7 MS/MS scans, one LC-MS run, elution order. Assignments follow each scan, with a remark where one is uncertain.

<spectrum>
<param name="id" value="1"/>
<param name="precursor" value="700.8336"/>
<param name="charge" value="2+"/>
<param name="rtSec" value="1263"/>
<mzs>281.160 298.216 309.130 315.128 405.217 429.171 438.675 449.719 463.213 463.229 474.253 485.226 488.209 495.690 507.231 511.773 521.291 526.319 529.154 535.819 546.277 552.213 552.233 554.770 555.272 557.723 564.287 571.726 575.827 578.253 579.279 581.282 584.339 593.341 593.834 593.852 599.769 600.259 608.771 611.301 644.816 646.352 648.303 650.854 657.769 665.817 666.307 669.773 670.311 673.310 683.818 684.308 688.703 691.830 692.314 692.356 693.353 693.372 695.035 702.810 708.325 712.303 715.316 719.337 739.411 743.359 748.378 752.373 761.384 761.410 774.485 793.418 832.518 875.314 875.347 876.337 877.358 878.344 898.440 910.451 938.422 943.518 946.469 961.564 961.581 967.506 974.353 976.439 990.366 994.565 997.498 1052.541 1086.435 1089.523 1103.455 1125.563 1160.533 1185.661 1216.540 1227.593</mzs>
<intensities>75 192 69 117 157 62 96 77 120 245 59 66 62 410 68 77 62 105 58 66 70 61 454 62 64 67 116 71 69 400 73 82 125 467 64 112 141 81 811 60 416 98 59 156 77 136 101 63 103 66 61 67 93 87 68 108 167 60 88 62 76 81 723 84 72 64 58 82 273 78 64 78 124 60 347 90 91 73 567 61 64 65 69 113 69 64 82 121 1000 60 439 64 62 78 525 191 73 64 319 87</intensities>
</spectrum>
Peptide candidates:
#1 AILIDC(cam)HDNSSR (99%)
Modified residues: carbamidomethylation on C6 | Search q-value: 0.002 | Specificity: one end was not made by the enzyme
Labelled peaks:
| m/z | ion |
|---|---|
| 990.366 | y8 |
| 608.771 | y10²⁺ |
| 715.316 | y6 |
| 1103.455 | y9 |
| 552.233 | y9²⁺ |
| 495.690 | y8²⁺ |
| 578.253 | y5 |
| 875.347 | y7 |
| 1216.540 | y10 |
| 463.229 | y4 |
| 298.216 | b3 |
| 599.769 | y10-H2O²⁺ |
| 526.319 | b5 |
| 691.830 | precursor-H2O²⁺ |
| 600.259 | y10-NH3²⁺ |
| 692.314 | precursor-NH3²⁺ |
| 938.422 | b8 |
| 429.171 | y7-H2O²⁺ |
| 1086.435 | y9-NH3 |
| 910.451 | a8 |

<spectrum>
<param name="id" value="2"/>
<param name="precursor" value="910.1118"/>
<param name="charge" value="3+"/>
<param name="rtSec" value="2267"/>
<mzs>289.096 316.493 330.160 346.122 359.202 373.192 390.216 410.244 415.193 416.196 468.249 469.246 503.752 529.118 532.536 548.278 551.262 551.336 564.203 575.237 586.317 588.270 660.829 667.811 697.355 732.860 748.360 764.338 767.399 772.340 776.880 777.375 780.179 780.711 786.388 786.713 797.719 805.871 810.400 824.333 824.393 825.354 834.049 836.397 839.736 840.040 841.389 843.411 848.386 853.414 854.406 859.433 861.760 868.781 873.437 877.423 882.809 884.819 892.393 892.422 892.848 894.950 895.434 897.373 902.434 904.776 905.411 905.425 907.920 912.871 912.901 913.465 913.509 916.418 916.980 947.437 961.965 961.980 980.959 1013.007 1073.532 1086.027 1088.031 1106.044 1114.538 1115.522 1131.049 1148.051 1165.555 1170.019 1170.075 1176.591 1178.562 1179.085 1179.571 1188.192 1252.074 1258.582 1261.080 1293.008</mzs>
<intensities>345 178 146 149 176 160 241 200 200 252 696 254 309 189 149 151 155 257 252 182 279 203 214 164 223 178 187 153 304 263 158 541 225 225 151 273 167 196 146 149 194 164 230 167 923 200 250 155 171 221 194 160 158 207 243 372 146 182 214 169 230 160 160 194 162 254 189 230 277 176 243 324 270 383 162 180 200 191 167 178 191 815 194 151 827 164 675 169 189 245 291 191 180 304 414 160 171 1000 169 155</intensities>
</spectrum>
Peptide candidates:
#1 VIC(cam)QGFTGK(cam)QGTFHSQQALDYGTK (60%)
#2 VIC(cam)QGFTGKQGTFH(cam)SQQALDYGTK (5%)
Same sequence; the site is what is uncertain.
Labelled peaks (best match):
| m/z | ion |
|---|---|
| 1258.582 | y22²⁺ |
| 1114.538 | y20²⁺ |
| 1086.027 | y19²⁺ |
| 468.249 | y4 |
| 1131.049 | b20²⁺ |
| 503.752 | y9-NH3²⁺ |
| 767.399 | y7 |
| 1170.075 | y21-NH3²⁺ |
| 853.414 | b15²⁺ |
| 415.193 | int(SQQA) |
| 961.965 | y17²⁺ |
| 1073.532 | b19²⁺ |
| 1176.591 | b10 |
| 748.360 | y13²⁺ |
| 1178.562 | y21²⁺ |
| 732.860 | b13-NH3²⁺ |
| 373.192 | b3 |
| 895.434 | y8 |
| 776.880 | y14²⁺ |
| 1106.044 | y20-NH3²⁺ |
| 346.122 | int(C(cam)QG) |

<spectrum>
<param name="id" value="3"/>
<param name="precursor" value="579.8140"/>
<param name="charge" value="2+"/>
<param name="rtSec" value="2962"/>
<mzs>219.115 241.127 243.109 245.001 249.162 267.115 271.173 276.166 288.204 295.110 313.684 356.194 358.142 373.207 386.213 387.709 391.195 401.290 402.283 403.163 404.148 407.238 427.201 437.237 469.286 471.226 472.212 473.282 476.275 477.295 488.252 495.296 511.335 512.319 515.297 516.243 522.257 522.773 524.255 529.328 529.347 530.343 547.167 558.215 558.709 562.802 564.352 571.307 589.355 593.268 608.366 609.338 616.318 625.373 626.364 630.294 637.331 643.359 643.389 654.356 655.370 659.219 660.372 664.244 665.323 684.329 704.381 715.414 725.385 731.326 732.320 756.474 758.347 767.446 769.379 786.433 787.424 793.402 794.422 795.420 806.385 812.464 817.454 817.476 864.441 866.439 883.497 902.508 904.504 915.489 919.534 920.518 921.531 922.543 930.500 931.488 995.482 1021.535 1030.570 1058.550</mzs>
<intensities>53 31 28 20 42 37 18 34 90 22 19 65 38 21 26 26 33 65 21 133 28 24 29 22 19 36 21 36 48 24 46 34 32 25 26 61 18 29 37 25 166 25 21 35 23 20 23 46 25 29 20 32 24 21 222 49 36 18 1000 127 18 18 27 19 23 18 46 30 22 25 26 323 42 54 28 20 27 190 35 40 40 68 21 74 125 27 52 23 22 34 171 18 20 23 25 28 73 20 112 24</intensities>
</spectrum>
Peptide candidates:
#1 (pyro)-EQYINQLLR (75%)
Labelled peaks:
| m/z | ion |
|---|---|
| 643.389 | y5 |
| 756.474 | y6 |
| 626.364 | y5-NH3 |
| 919.534 | y7 |
| 529.347 | y4 |
| 403.163 | b3 |
| 1030.570 | y8-NH3 |
| 288.204 | y2 |
| 356.194 | int(INQ) |
| 401.290 | y3 |
| 516.243 | b4 |
| 630.294 | b5 |
| 488.252 | a4 |
| 571.307 | precursor-NH3²⁺ |
| 758.347 | b6 |
| 511.335 | y4-H2O |
| 243.109 | int(NQ) |
| 512.319 | y4-NH3 |
| 902.508 | y7-NH3 |
| 313.684 | y5-NH3²⁺ |
| 271.173 | y2-NH3 |

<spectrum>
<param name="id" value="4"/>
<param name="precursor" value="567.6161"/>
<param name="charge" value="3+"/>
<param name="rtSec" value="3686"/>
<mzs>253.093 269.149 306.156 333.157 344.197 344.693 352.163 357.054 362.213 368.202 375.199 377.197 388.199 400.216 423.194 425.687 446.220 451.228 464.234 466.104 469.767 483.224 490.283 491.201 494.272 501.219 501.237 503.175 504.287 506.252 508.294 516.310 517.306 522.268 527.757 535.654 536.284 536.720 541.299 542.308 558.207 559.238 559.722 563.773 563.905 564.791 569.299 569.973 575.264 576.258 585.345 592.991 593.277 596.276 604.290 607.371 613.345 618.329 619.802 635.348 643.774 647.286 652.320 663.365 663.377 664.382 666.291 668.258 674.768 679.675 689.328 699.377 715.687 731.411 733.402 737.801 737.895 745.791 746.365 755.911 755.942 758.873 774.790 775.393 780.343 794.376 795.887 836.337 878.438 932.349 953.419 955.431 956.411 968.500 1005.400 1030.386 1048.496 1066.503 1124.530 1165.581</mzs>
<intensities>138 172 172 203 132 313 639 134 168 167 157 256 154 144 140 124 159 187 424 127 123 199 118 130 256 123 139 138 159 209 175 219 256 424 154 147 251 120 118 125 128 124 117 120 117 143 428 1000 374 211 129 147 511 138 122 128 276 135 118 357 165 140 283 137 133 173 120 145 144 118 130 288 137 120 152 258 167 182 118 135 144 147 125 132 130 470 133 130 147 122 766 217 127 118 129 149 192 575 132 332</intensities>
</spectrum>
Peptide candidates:
#1 LAVDHVLS(-h2o)GSFESAMR (40%)
#2 LAVDHVLSGS(-h2o)FESAMR (40%)
Same sequence; the site is what is uncertain.
Labelled peaks (best match):
| m/z | ion |
|---|---|
| 953.419 | y9 |
| 352.163 | int(VDH) |
| 1066.503 | y10 |
| 593.277 | y5 |
| 794.376 | y15²⁺ |
| 464.234 | y4 |
| 575.264 | y5-H2O |
| 635.348 | b6 |
| 1165.581 | y11 |
| 377.197 | y3 |
| 536.284 | b5 |
| 1048.496 | y10-H2O |
| 451.228 | int(VDHV) |
| 306.156 | y2 |
| 446.220 | y4-H2O |
| 758.873 | y14²⁺ |

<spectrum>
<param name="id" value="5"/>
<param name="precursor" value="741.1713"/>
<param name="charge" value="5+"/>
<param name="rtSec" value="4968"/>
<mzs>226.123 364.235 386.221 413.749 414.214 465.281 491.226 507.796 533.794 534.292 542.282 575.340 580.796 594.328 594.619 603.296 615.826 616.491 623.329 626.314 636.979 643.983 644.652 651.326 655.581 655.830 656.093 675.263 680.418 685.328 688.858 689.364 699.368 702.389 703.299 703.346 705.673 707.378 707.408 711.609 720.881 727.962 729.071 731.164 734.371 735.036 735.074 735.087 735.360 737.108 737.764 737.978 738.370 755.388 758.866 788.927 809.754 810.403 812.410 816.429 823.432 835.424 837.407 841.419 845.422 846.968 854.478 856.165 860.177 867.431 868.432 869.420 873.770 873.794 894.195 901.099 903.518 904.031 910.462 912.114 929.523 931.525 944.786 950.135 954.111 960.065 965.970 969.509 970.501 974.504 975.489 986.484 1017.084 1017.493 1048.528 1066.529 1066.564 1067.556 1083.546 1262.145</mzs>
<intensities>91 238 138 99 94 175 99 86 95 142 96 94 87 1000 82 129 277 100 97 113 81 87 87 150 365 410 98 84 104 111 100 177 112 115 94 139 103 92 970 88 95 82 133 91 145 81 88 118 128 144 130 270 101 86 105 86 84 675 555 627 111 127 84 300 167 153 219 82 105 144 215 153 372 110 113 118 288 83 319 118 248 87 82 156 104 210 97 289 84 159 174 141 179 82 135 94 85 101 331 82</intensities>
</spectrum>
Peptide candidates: unknown

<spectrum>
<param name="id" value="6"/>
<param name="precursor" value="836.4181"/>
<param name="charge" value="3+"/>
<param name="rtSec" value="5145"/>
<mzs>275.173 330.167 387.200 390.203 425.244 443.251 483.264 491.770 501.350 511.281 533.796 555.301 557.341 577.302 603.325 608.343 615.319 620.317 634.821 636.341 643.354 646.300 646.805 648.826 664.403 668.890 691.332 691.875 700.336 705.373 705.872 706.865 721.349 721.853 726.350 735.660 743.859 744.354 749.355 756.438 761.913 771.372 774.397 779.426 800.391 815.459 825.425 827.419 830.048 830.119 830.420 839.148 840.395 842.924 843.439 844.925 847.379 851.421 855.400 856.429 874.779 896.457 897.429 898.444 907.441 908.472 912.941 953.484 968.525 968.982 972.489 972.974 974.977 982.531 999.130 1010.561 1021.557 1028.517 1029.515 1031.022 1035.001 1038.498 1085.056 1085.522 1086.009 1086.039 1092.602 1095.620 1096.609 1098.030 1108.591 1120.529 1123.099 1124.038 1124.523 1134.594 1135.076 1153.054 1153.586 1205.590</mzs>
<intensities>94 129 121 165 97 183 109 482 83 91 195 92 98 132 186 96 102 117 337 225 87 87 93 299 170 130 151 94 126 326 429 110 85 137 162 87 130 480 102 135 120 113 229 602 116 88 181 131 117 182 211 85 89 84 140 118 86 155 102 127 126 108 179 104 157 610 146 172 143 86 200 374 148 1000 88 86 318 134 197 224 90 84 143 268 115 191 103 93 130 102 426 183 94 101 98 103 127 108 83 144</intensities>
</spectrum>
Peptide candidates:
#1 GKWPGAEVQISDMSLEDYILGAK (99%)
Modified residues: none | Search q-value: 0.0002 | Specificity: one end was not made by the enzyme
Labelled peaks:
| m/z | ion |
|---|---|
| 908.472 | y8 |
| 779.426 | y7 |
| 1108.591 | y10 |
| 634.821 | b12²⁺ |
| 1021.557 | y9 |
| 830.420 | precursor-H2O³⁺ |
| 533.796 | b10²⁺ |
| 825.425 | b8 |
| 953.484 | b9 |
| 664.403 | y6 |
| 726.350 | b7 |
| 691.332 | b13-H2O²⁺ |
| 721.853 | y13²⁺ 13C |
| 577.302 | b11²⁺ |
| 743.859 | b14²⁺ |
| 330.167 | int(SLE) |
| 700.336 | b13²⁺ |
| 620.317 | y11²⁺ |
| 800.391 | b15²⁺ |
| 1153.054 | y21-NH3²⁺ |
| 275.173 | y3 |
| 511.281 | y9²⁺ |
| 721.349 | y13²⁺ |
| 1153.586 | b11 |

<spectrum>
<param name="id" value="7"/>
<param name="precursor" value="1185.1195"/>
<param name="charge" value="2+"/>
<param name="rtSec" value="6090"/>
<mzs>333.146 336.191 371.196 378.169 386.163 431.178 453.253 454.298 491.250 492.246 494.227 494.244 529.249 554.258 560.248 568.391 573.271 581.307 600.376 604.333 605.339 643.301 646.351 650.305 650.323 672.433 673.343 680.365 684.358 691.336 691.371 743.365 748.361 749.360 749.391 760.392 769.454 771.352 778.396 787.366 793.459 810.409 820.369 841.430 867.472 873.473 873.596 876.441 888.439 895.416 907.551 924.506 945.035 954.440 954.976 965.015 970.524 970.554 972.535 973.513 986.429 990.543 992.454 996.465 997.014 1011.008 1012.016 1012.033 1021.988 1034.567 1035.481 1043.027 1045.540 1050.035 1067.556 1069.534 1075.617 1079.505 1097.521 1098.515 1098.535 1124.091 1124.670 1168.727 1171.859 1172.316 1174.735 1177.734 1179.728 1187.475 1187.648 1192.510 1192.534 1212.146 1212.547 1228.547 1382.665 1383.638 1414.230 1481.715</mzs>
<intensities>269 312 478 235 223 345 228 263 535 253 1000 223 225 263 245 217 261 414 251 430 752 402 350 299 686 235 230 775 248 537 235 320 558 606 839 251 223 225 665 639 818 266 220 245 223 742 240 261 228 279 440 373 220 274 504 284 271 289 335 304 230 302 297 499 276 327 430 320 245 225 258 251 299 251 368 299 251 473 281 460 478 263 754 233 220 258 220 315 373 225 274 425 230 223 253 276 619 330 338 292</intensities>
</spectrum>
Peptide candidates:
#1 EQIYDVFTTM(ox)PQNIQVILLS at M+1 (70%)
Labelled peaks:
| m/z | ion |
|---|---|
| 1124.670 | y10 |
| 749.360 | b6 13C |
| 748.361 | b6 |
| 996.465 | b8 |
| 371.196 | b3 |
| 1079.505 | b9-H2O |
| 1098.515 | b9 13C |
| 1097.521 | b9 |
| 895.416 | b7 |
| 672.433 | y6 |

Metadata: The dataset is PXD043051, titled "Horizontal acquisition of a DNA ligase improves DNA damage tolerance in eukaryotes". Taxon: Adineta vaga. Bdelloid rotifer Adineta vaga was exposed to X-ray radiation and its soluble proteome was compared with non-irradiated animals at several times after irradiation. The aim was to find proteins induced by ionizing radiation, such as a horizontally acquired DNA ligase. The sample: material: whole animal soluble protein extract. Digestion was done with trypsin. Instrument = timsTOF Pro.